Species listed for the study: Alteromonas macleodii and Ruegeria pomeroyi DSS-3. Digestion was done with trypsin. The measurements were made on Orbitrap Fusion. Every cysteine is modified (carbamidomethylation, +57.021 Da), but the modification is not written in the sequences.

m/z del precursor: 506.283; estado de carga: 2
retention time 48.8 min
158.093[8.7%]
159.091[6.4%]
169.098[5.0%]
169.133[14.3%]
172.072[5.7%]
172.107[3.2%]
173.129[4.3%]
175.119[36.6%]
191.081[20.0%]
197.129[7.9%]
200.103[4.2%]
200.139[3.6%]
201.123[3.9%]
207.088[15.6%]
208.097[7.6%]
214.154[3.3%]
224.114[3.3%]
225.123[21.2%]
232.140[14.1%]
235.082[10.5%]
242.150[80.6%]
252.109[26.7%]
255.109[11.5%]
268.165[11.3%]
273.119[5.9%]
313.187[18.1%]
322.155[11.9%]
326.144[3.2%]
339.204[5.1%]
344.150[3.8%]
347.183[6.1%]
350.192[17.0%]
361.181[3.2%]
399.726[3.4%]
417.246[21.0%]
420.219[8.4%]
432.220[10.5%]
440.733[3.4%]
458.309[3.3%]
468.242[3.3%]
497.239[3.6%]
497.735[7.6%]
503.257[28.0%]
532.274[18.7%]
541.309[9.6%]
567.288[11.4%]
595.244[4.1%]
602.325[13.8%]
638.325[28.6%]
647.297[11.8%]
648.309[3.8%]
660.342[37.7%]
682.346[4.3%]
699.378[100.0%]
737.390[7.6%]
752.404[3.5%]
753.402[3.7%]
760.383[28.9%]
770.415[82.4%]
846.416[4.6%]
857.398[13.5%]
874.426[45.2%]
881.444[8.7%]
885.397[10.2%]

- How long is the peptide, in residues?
  10 residues.

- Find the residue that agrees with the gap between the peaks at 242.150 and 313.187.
  A gap of 71.037 fits alanine (A), residue mass 71.037.

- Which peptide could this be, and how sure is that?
  LQAPVAAEGR
Confidence in the match: almost certain, 99%

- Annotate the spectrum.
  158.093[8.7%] [y1-NH3]
159.091[6.4%] [?]
169.098[5.0%] [int. AP]
169.133[14.3%] [int. PV-CO]
172.072[5.7%] [?]
172.107[3.2%] [int. QA-CO]
173.129[4.3%] [?]
175.119[36.6%] [y1]
191.081[20.0%] [?]
197.129[7.9%] [int. PV]
200.103[4.2%] [int. QA]
200.139[3.6%] [?]
201.123[3.9%] [?]
207.088[15.6%] [?]
208.097[7.6%] [?]
214.154[3.3%] [a2]
224.114[3.3%] [?]
225.123[21.2%] [b2-NH3]
232.140[14.1%] [y2]
235.082[10.5%] [?]
242.150[80.6%] [b2]
252.109[26.7%] [?]
255.109[11.5%] [?]
268.165[11.3%] [int. APV]
273.119[5.9%] [?]
313.187[18.1%] [b3]
322.155[11.9%] [?]
326.144[3.2%] [?]
339.204[5.1%] [int. APVA]
344.150[3.8%] [?]
347.183[6.1%] [?]
350.192[17.0%] [y7 2+]
361.181[3.2%] [y3]
399.726[3.4%] [?]
417.246[21.0%] [?]
420.219[8.4%] [?]
432.220[10.5%] [y4]
440.733[3.4%] [y9-H2O 2+]
458.309[3.3%] [?]
468.242[3.3%] [int. PVAAE]
497.239[3.6%] [?]
497.735[7.6%] [?]
503.257[28.0%] [y5]
532.274[18.7%] [?]
541.309[9.6%] [?]
567.288[11.4%] [?]
595.244[4.1%] [?]
602.325[13.8%] [y6]
638.325[28.6%] [?]
647.297[11.8%] [?]
648.309[3.8%] [?]
660.342[37.7%] [?]
682.346[4.3%] [y7-NH3]
699.378[100.0%] [y7]
737.390[7.6%] [?]
752.404[3.5%] [y8-H2O]
753.402[3.7%] [?]
760.383[28.9%] [?]
770.415[82.4%] [y8]
846.416[4.6%] [?]
857.398[13.5%] [?]
874.426[45.2%] [?]
881.444[8.7%] [y9-NH3]
885.397[10.2%] [?]
Apparently also in the isolation window: GNTVAFGSTR/2 at m/z 505.26, with b2 172.07, b3 273.12, y4 420.22, y5 567.29, y6 638.33, y7 737.39